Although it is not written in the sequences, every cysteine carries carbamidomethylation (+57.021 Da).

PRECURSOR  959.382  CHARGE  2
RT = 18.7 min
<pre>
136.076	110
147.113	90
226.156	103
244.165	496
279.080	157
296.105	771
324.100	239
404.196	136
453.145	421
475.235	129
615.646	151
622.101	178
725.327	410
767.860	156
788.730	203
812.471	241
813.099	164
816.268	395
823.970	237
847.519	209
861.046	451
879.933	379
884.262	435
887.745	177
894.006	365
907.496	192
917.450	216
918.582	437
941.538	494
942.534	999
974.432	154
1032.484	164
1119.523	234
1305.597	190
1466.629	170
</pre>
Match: CYECGESGHLSYACPK
Reliability: 99%
PTMs: only the fixed ones
Formula: C79H116N22O28S3
Intensity explained: 35%
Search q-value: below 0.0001
Observed mass: 1916.749 Da
Order not fixed by the main ion series: C1-Y2, G5-E6, G8-L10, S11-Y12
Annotation:
296.11  a2
244.17  y2
453.15  b3
725.33  y6
324.10  b2
1119.52  y10
1305.60  y12
1032.48  y9
404.20  y3
475.24  y4
136.08  immonium Y
226.16  y2-H2O
147.11  y1

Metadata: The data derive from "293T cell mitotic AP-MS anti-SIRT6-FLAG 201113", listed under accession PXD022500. The sample originates from Homo sapiens. Paclitaxel-arrested 293T cells lysed, anti-FLAG immunoprecipitation, SDS-PAGE, in-gel tryptic digestion; nano-LC C18 120 min gradient, Q Exactive HF-X DDA, ion trap CID MS/MS; Sequest HT/Proteome Discoverer and SAINT scoring. Experimental condition: strain: HEK293T; material: cells; treatment: paclitaxel (mitotic arrest); time: mitosis; medium: DMEM with 10% fetal bovine serum; extract: anti-FLAG immunoprecipitation, in-gel digest. For digestion, trypsin was used. Fragmentation method: HCD.